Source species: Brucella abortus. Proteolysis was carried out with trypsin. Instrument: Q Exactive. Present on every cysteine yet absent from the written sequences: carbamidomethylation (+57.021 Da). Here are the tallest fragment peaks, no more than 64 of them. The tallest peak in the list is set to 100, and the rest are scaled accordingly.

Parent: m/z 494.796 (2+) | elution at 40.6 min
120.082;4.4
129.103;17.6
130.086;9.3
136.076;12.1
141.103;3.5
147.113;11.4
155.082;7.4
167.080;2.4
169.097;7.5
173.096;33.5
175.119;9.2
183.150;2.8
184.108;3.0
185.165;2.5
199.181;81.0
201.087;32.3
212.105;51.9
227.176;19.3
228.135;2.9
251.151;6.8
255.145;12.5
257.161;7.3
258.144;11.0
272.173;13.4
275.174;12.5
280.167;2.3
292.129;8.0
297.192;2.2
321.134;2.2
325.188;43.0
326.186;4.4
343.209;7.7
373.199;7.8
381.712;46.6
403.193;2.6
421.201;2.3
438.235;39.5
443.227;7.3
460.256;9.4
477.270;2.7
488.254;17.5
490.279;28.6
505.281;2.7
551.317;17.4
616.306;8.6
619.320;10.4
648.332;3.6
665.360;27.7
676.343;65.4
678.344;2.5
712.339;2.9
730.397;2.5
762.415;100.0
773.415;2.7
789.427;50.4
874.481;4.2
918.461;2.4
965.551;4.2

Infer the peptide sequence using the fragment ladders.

The precursor's neutral mass is 987.577 Da, given m/z 494.796 and charge 2+.

From the C-terminus, the y series, with water plus one proton (19.018) as its origin:
y1 147.113: +128.095 = K
y2 275.174: +128.061 = Q
y3 438.235: +163.061 = Y
y4 551.317: +113.082 = L/I
y5 665.360: +114.043 = N
y6 762.415: +97.055 = P
Gap from the last y ion to MH+: 226.17 = possibly L/I + L/I

These steps get as far as <gap 226.17>PNLYQK, leaving the gaps open. Leu and Ile weigh the same, so both are written L.

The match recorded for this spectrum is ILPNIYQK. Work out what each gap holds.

- IL: calculated 226.168, observed 226.17
Calculated mass 987.575 Da; observed 987.577 Da.

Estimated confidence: 0.99
Peaks accounted for: 762.415 = y6, 199.181 = a2, 212.105 = int PN, 381.712 = y6 2+, 325.188 = int LPN, 438.235 = y3, 665.360 = y5, 227.176 = b2, 129.103 = y1-H2O, 488.254 = int PNIY, 551.317 = y4, 275.174 = y2, 136.076 = imm(Y), 147.113 = y1, 258.144 = y2-NH3, 130.086 = y1-NH3, 616.306 = int PNIYQ, 292.129 = int YQ, 373.199 = y6-NH3 2+, 257.161 = y2-H2O, 648.332 = y5-NH3, 184.108 = int PN-CO, 228.135 = int NI, 421.201 = y3-NH3
Probable second peptide in the scan: AELGEFAPR, 2+, precursor 495.26. Ions: 175.119 = y1, 201.087 = b2, 272.173 = y2, 343.209 = y3, 490.279 = y4, 619.320 = y5, 676.343 = y6, 789.427 = y7